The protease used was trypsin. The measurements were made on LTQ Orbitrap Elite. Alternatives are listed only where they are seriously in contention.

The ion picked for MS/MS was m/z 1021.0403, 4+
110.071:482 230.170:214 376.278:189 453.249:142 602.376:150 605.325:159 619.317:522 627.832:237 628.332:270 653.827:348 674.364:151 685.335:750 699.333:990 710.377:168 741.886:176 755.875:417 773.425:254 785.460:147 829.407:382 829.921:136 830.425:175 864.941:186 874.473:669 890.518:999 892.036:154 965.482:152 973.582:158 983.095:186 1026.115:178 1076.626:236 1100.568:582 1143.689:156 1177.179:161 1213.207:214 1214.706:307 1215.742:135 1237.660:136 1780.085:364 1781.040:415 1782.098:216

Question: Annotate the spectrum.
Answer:
| m/z | ion |
|---|---|
| 376.278 | y1 |
| 602.376 | y3 |
| 973.582 | y6 |
| 1143.689 | y8 |
| 1214.706 | y9 |
| 785.460 | y12²⁺ |
| 890.518 | y14²⁺ |
| 1026.115 | y17²⁺ |
| 1076.626 | y18²⁺ |
| 1177.179 | y20²⁺ |
| 674.364 | b4 |
| 773.425 | b5 |
| 874.473 | b6 |
| 1100.568 | b8 |
| 619.317 | b9²⁺ |
| 699.333 | b10²⁺ |
| 755.875 | b11²⁺ |
| 829.407 | b12²⁺ |
| 864.941 | b13²⁺ |
| 965.482 | b15²⁺ |
| 453.249 | internal-PINQ |
| 110.071 | immonium H |
| 230.170 | cleaved tag |

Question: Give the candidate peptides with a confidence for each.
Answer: [TMT6plex]-EVESVTPEHC[Carbamidomethyl]IFASNTSALPINQIAAVSQRPEK[TMT6plex] (99%)

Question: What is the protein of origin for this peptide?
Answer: Trifunctional enzyme subunit alpha, mitochondrial (Hadha, Q64428), residues 461 to 493.

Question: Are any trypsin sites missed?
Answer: None.

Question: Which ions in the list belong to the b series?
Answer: b4, b5, b6, b8, b9, b10, b11, b12, b13 and b15.